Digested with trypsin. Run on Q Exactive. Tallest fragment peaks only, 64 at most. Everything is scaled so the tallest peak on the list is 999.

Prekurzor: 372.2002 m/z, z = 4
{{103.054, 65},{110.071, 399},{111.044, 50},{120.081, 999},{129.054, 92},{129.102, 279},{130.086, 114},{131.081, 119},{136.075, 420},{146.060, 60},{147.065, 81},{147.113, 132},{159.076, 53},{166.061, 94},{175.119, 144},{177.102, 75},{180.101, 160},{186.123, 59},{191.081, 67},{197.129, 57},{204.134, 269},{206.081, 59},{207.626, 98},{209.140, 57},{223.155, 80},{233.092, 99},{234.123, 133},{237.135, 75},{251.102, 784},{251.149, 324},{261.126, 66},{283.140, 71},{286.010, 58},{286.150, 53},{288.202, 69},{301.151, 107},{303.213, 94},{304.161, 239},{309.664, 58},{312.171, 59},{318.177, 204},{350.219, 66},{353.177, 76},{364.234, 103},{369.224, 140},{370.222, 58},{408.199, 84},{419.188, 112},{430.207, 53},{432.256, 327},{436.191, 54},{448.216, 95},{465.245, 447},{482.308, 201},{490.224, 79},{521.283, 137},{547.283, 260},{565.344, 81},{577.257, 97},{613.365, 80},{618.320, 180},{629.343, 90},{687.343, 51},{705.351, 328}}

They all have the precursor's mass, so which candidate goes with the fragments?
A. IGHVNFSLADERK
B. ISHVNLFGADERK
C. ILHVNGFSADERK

(C)

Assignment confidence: 98%
Matched peaks:
  110.071 imm. H
  120.081 imm. F
  129.102 y1-H2O
  130.086 y1-NH3
  147.113 y1
  207.626 y3-H2O^2+
  301.151 y5-NH3^2+
  303.213 y2
  309.664 y5^2+
  350.219 internal LHV
  353.177 y6^2+
  364.234 b3
  408.199 internal HVNG
  432.256 y3
  547.283 y4
  618.320 y5
  687.343 y6-H2O
  705.351 y6